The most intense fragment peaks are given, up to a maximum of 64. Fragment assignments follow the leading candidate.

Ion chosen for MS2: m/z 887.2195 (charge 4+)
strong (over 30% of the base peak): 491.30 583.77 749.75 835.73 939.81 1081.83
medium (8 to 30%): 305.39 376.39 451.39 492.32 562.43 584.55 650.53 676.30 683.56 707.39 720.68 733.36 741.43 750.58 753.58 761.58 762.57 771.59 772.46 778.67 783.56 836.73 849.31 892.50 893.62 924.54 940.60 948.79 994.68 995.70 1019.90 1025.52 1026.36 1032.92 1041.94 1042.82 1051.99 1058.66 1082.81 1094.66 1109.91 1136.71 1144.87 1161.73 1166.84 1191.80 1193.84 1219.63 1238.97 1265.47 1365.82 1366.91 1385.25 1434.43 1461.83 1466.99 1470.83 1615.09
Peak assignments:
- y(1) +K[+304.2054], 451.39
- y(3) +AQ, 650.53
- y(4) +Q, 778.67
- y(6) +TD, 994.68
- y(8)++ +AK[+304.2054], 749.75
- y(10)++ +GD, 835.73
- y(11)++ +N, 892.50
- b(1) +[+304.2054]-A, 376.39
- b(2) +D, 491.30
- b(3) +A, 562.43
- b(6) +GK[+304.2054]D, 1166.84
- b(6)++, 583.77
- y(4)-NH3, 761.58
- b(2) M+1, 492.32
- y(6) M+1, 995.70
Proposed peptide: [+304.2054]-ADAGK[+304.2054]DANNPAENGDAK[+304.2054]TDQAQK[+304.2054]
Match confidence: 90%
Modifications: an iTRAQ 8-plex tag on the N-terminus, an iTRAQ 8-plex tag on K5, an iTRAQ 8-plex tag on K17 and an iTRAQ 8-plex tag on K23
Calculated mass: 3544.8792 Da
Mass error: -8.6 ppm
Share of listed intensity explained: 37%
Cleavages seen: 11 of 22
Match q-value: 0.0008
Observed mass: 3544.849 Da
Residues whose order the peaks leave open: G4-D6, A7-E12, G14-D15, A16-K17, T18-D19, A21-Q22

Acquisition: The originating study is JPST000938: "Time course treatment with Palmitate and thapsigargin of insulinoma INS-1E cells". The sample material stems from Rattus rattus. The sample: material: INS-1E insulinoma cells; strain: INS-1E. Digestion enzyme: trypsin. Acquisition: CID on LTQ Orbitrap Velos. MS2 resolution: low (0.5 m/z tolerance).